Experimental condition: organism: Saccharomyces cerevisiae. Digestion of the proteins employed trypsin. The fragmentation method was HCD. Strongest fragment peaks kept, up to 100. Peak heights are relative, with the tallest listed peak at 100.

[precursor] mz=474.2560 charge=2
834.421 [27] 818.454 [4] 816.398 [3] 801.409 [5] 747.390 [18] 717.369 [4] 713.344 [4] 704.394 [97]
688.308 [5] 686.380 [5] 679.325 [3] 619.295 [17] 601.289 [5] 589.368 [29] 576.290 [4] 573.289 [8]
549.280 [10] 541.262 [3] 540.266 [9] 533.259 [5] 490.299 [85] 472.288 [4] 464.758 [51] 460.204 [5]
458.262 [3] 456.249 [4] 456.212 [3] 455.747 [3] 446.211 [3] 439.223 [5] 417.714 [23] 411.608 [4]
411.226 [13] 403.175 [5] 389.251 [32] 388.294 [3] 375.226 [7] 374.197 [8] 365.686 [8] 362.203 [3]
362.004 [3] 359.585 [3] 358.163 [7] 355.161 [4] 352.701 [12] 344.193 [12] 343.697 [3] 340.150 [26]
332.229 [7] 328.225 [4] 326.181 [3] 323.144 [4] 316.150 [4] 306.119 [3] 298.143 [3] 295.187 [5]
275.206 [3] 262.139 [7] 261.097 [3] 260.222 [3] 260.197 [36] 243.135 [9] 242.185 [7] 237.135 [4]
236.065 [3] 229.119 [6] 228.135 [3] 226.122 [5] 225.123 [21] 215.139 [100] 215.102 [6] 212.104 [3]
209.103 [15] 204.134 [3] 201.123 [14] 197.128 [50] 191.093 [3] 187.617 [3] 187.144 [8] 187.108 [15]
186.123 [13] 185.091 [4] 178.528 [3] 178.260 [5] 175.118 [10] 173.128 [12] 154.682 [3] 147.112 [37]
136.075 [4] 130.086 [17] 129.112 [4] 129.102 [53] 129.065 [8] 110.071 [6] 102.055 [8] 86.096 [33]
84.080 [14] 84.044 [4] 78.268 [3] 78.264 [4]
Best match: LSKEDIDK (0.99)
Elemental formula: C40H70N10O16; Monoisotopic mass: 946.4971 Da; Error: +0.3 ppm; Intensity explained: 31%; Bond coverage: 7 of 7; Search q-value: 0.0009; Observed mass: 946.497 Da
Fragment matches:
y(1)	147.112
y(2)	262.139
y(3)	375.226
y(5)	619.295
y(6)	747.390
y(6)++	374.197
y(7)	834.421
y(7)++	417.714
b(2)	201.123
b(4)	458.262
b(5)	573.289
b(6)	686.380
b(7)	801.409
y(1)-H2O	129.102
y(1)-NH3	130.086
y(5)-H2O	601.289
y(6)-NH3++	365.686
y(7)-H2O	816.398
a(2)	173.128
internal EDI-H2O	340.150
internal EDI	358.163
internal SKED	460.204
immonium E-H2O	84.044
immonium K-NH3	84.080
immonium L/I	86.096
immonium E	102.055